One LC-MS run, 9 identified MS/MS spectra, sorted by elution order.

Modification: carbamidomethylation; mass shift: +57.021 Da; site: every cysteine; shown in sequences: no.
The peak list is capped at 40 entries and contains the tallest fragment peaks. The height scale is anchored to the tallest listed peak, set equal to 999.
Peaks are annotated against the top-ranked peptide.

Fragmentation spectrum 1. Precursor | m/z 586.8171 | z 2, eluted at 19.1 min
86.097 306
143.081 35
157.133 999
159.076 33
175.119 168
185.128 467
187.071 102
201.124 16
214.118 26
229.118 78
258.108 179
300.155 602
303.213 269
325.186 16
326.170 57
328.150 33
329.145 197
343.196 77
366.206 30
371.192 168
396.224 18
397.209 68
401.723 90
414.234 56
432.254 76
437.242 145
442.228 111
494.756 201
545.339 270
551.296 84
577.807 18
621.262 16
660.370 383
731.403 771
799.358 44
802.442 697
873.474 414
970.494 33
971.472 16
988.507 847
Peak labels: 175.12 is y1, 303.21 is y2, 432.25 is y3, 545.34 is y4, 660.37 is y5, 731.40 is y6, 366.21 is y6^2+, 802.44 is y7, 401.72 is y7^2+, 873.47 is y8, 437.24 is y8^2+, 988.51 is y9, 494.76 is y9^2+, 551.30 is y10^2+, 185.13 is b2, 300.16 is b3, 371.19 is b4, 442.23 is b5, 970.49 is y9-H2O, 971.47 is y9-NH3, 157.13 is a2, 343.20 is a4, 414.23 is a5, 577.81 is prec-H2O^2+, 143.08 is int. AA, 159.08 is int. DA-CO, 187.07 is int. DA, 201.12 is int. LD-CO, 214.12 is int. AAA, 229.12 is int. LD, 258.11 is int. DAA, 329.15 is int. DAAA, 86.10 is immonium L/I
Rank 1: ALDAAADIEKR
Conf.: very strong
Formula: C49H85N15O18
Theoretical neutral mass: 1171.6197 Da
Error: -0.0 ppm
Intensity explained: 97%
Neutral mass: 1171.620 Da

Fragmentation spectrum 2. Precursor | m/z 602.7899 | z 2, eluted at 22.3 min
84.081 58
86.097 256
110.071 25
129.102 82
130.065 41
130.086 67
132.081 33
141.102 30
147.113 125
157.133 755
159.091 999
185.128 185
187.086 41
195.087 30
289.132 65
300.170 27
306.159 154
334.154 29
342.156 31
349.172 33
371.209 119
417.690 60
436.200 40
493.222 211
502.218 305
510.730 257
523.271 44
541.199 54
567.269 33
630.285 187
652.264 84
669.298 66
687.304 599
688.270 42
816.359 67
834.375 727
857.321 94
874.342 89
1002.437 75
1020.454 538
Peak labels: 147.11 is y1, 349.17 is y3, 436.20 is y4, 493.22 is y5, 630.29 is y6, 687.30 is y7, 834.38 is y8, 417.69 is y8^2+, 1020.45 is y9, 510.73 is y9^2+, 567.27 is y10^2+, 185.13 is b2, 371.21 is b3, 129.10 is y1-H2O, 130.09 is y1-NH3, 669.30 is y7-H2O, 816.36 is y8-H2O, 1002.44 is y9-H2O, 502.22 is y9-NH3^2+, 157.13 is a2, 195.09 is int. GH, 300.17 is int. IW, 306.16 is int. WF-CO, 334.15 is int. WF, 342.16 is int. FGH, 84.08 is immonium K-NH3, 86.10 is immonium L/I, 110.07 is immonium H, 159.09 is immonium W
Rank 1: AIWFGHGSSDK
Conf.: very strong
Formula: C55H77N15O16
Theoretical neutral mass: 1203.5673 Da
Error: -1.7 ppm
Intensity explained: 91%
Neutral mass: 1203.565 Da

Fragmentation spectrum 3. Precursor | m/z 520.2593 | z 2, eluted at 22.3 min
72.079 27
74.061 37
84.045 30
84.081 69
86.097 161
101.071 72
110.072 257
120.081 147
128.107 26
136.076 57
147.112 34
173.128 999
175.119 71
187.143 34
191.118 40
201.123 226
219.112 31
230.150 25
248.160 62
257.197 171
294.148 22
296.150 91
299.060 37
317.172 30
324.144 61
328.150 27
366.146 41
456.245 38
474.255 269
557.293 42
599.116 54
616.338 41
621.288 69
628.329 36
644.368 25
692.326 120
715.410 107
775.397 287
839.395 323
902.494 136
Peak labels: 147.11 is y1, 248.16 is y2, 474.26 is y4, 621.29 is y5, 692.33 is y6, 839.40 is y7, 201.12 is b2, 230.15 is y2-H2O, 456.25 is y4-H2O, 557.29 is y5-CH4SO, 628.33 is y6-CH4SO, 775.40 is y7-CH4SO, 74.06 is a1, 173.13 is a2, 191.12 is int. FA-CO, 219.11 is int. FA, 328.15 is int. PET, 366.15 is int. FAM(ox), 72.08 is immonium V, 84.05 is immonium E-H2O, 84.08 is immonium K-NH3, 120.08 is immonium F
Rank 1: TVFAM(ox)PETK
Conf.: very strong
Formula: C46H74N10O15S
Theoretical neutral mass: 1038.5056 Da
Error: -1.5 ppm
Intensity explained: 67%
Neutral mass: 1038.504 Da

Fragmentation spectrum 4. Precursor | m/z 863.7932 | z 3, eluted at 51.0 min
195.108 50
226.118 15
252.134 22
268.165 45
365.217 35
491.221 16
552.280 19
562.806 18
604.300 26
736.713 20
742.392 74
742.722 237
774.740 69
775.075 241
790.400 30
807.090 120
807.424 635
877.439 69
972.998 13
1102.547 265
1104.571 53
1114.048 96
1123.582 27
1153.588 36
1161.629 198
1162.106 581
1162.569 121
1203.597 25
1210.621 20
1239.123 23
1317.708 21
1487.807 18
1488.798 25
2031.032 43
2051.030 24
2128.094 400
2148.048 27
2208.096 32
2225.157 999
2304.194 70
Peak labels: 491.22 is y4, 604.30 is y5, 790.40 is y7, 877.44 is y8, 1102.55 is y10, 1203.60 is y11, 807.42 is y15^2+, 2031.03 is y19, 2128.09 is y20, 2225.16 is y21, 774.74 is y22^3+, 807.09 is y23^3+, 268.17 is b3, 365.22 is b4, 1487.81 is b15, 2208.10 is y21-NH3, 1104.57 is y21-NH3^2+, 2304.19 is y22-H2O, 226.12 is int. PQ, 252.13 is int. GPP
Rank 1: LGPPPPSSSRPSLLTPQSSVISNDR
Conf.: strong
Formula: C111H185N33O38
Theoretical neutral mass: 2588.3558 Da
Error: +0.7 ppm
Intensity explained: 61%
Neutral mass: 2588.358 Da

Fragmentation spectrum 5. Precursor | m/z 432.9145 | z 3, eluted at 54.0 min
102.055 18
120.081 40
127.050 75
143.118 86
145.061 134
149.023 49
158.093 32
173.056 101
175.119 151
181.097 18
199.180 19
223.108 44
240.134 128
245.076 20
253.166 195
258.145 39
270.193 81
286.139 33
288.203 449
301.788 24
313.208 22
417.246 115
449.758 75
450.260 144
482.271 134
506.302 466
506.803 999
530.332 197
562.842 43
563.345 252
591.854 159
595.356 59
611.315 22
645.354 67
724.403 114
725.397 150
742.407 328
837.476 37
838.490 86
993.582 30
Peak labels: 175.12 is y1, 288.20 is y2, 417.25 is y3, 530.33 is y4, 645.35 is y5, 742.41 is y6, 449.76 is y7^2+, 506.30 is y8^2+, 562.84 is y9^2+, 173.06 is b2, 286.14 is b3, 158.09 is y1-NH3, 270.19 is y2-H2O, 724.40 is y6-H2O, 993.58 is y8-H2O, 145.06 is a2, 258.15 is a3, 482.27 is int. LRPD, 102.06 is immonium E
Rank 1: DGLLRPDIELR
Conf.: very strong
Formula: C56H97N17O18
Theoretical neutral mass: 1295.7197 Da
Error: +1.5 ppm
Intensity explained: 50%
Neutral mass: 1295.722 Da

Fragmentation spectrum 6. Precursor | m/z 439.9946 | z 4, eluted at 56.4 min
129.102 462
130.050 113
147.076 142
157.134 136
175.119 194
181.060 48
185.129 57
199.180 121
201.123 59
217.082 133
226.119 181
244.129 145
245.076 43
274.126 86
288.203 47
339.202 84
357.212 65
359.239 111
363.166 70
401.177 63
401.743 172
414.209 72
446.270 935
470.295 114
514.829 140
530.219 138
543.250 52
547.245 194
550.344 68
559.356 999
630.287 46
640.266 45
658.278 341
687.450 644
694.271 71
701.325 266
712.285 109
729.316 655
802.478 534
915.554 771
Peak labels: 175.12 is y1, 288.20 is y2, 359.24 is y3, 446.27 is y4, 559.36 is y5, 687.45 is y6, 802.48 is y7, 401.74 is y7^2+, 915.55 is y8, 514.83 is y9^2+, 550.34 is y10^2+, 245.08 is b2, 401.18 is b3, 530.22 is b4, 658.28 is b5, 729.32 is b6, 640.27 is b5-H2O, 712.29 is b6-NH3, 217.08 is a2, 630.29 is a5, 701.33 is a6, 157.13 is int. AI-CO, 185.13 is int. AI, 201.12 is int. LS, 244.13 is int. DK, 357.21 is int. LDK, 414.21 is int. REQ, 470.30 is int. ILDK, 543.25 is int. EREQ
Rank 1: DEREQAILDKLSAIR
Conf.: very strong
Formula: C74H129N23O26
Theoretical neutral mass: 1755.9479 Da
Error: +0.8 ppm
Intensity explained: 82%
Neutral mass: 1755.949 Da

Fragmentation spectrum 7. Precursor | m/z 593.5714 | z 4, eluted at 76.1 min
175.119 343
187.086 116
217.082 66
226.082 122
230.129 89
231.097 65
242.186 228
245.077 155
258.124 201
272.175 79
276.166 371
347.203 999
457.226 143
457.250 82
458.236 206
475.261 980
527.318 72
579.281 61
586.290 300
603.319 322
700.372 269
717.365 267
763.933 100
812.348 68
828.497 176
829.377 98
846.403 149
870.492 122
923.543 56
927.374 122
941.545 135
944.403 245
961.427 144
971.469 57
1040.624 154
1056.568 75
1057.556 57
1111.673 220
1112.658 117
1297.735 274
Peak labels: 175.12 is y1, 276.17 is y2, 347.20 is y3, 475.26 is y4, 603.32 is y5, 717.37 is y6, 846.40 is y7, 961.43 is y8, 242.19 is b2, 828.50 is b7, 1040.62 is b9, 1111.67 is b10, 1297.74 is b11, 457.25 is y4-H2O, 458.24 is y4-NH3, 586.29 is y5-NH3, 829.38 is y7-NH3, 944.40 is y8-NH3, 923.54 is b8-H2O, 217.08 is int. DE-CO, 230.13 is int. AW-CO, 231.10 is int. TE, 245.08 is int. DE, 258.12 is int. AW
Rank 1: LKTEIDKIVAWLDENQQATR
Conf.: very strong
Formula: C104H171N29O34
Theoretical neutral mass: 2370.2543 Da
Error: +0.9 ppm
Intensity explained: 78%
Neutral mass: 2370.256 Da

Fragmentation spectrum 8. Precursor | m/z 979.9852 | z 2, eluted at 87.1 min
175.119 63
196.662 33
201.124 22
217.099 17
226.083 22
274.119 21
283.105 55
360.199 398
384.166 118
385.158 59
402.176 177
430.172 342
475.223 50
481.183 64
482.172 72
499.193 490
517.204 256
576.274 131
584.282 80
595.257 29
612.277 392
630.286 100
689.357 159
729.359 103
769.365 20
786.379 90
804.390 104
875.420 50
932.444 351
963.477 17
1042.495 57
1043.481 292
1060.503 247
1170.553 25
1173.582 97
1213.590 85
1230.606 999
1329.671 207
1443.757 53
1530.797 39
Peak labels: 175.12 is y1, 360.20 is y3, 475.22 is y4, 576.27 is y5, 689.36 is y6, 804.39 is y7, 875.42 is y8, 932.44 is y9, 1060.50 is y10, 1173.58 is y11, 1230.61 is y12, 1329.67 is y13, 226.08 is b2, 283.11 is b3, 430.17 is b4, 517.20 is b5, 630.29 is b6, 729.36 is b7, 786.38 is b8, 1042.50 is y10-H2O, 1043.48 is y10-NH3, 1213.59 is y12-NH3, 499.19 is b5-H2O, 612.28 is b6-H2O, 402.18 is a4, 201.12 is int. SL
Rank 1: (pyro)-QNGFSLVGIQGADITDGQR
Conf.: very strong
Formula: C83H131N25O30
Theoretical neutral mass: 1957.9494 Da
Error: +3.3 ppm
Intensity explained: 89%
Neutral mass: 1957.956 Da

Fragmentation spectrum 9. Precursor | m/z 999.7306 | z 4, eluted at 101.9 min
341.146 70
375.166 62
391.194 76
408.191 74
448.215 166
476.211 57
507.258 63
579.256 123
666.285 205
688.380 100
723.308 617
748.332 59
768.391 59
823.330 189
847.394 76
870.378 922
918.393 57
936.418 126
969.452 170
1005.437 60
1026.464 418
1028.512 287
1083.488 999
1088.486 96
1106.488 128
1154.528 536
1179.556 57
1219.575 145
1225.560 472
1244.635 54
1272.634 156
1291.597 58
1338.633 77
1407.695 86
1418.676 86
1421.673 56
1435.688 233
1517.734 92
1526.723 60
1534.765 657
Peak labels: 391.19 is y3, 448.22 is y4, 579.26 is y5, 666.29 is y6, 723.31 is y7, 870.38 is y8, 969.45 is y9, 1026.46 is y10, 1083.49 is y11, 1154.53 is y12, 1225.56 is y13, 1338.63 is y14, 1526.72 is y16, 688.38 is b6, 1028.51 is b9, 1272.63 is b11, 1435.69 is b12, 1534.77 is b13, 1421.67 is b25^2+, 768.39 is b7-NH3, 1418.68 is b12-NH3, 1517.73 is b13-NH3, 1244.64 is a11, 1407.70 is a12, 341.15 is int. PDQ, 375.17 is int. PYN, 408.19 is int. PFY, 476.21 is int. PYNT, 507.26 is int. PFYV, 748.33 is int. PDQPFY
Rank 1: LGFQNKPDQPFYVPYNTMTDLSTLAAGGVFGSMGSER
Conf.: very strong
Formula: C178H267N45O56S2
Theoretical neutral mass: 3994.8870 Da
Error: +1.6 ppm
Intensity explained: 88%
Neutral mass: 3994.893 Da

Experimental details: Sample source (organism): Sordaria macrospora. Sample details: strain: R19027 (wild type); genotype: wild type; genome: PRJNA391581; material: mycelium; time: 7 days; medium: BMM liquid medium; method: trypsin digestion, pH 8. Proteolysis was carried out with trypsin.